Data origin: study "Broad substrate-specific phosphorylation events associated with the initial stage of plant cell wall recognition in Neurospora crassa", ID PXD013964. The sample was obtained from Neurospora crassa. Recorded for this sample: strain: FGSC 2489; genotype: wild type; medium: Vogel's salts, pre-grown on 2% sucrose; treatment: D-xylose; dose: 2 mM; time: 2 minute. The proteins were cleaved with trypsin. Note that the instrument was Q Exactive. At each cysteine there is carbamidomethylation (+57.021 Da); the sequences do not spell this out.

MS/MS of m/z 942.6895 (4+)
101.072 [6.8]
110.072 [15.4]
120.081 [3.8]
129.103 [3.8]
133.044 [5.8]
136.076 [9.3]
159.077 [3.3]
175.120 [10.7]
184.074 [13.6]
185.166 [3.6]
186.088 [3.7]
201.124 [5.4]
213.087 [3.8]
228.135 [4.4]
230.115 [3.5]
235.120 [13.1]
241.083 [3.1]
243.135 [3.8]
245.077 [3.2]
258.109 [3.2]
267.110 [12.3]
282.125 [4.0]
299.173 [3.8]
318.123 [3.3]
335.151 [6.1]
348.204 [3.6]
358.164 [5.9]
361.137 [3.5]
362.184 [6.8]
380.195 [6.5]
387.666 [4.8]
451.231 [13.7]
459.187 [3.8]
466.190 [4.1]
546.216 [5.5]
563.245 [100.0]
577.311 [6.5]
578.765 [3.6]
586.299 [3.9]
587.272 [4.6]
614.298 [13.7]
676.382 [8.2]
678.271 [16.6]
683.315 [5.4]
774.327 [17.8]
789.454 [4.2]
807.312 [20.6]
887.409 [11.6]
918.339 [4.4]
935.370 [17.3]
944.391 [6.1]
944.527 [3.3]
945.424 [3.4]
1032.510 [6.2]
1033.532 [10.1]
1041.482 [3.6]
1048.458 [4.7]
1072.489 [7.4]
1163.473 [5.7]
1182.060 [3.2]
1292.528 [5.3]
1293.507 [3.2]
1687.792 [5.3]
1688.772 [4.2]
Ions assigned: 175.120 [y1], 335.151 [y2], 466.190 [y3], 563.245 [y4], 282.125 [y4²⁺], 678.271 [y5], 807.312 [y6], 935.370 [y7], 1048.458 [y8], 1163.473 [y9], 1292.528 [y10], 267.110 [b2], 380.195 [b3], 451.231 [b4], 614.298 [b5], 774.327 [b6], 387.666 [b6²⁺], 887.409 [b7], 1072.489 [b9], 587.272 [b10²⁺], 1687.792 [b16], 318.123 [y2-NH3], 546.216 [y4-NH3], 918.339 [y7-NH3], 459.187 [y7-H2O²⁺], 362.184 [b3-H2O], 578.765 [b10-NH3²⁺], 586.299 [a5], 159.077 [int(TG)], 186.088 [int(GQ)], 213.087 [int(DP)], 228.135 [int(QV)], 230.115 [int(QT)], 235.120 [int(PH)], 243.135 [int(EL)], 245.077 [int(ED)], 258.109 [int(QE)], 299.173 [int(LGQ)], 348.204 [int(IPH)], 358.164 [int(LED)], 361.137 [int(TGSD)], 577.311 [int(PHLTQ)], 676.382 [int(PHLTQV)], 101.072 [imm(Q)], 110.072 [imm(H)], 133.044 [imm(C(cam))], 136.076 [imm(Y)]
Best hit: HELAYCLGQTGSDAAIPHLTQVLEDLQEDPMCR
Match probability: 99%
Competing matches: n/a
Molecular formula: C159H251N45O55S3
Intensity explained: 83%
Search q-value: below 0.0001
Protein: Deoxyhypusine hydroxylase (lia1, Q7S891)
Protein positions: 62-94
Stretches of unproven order: H1-E2, G8-Q9, G11-I16, P17-L23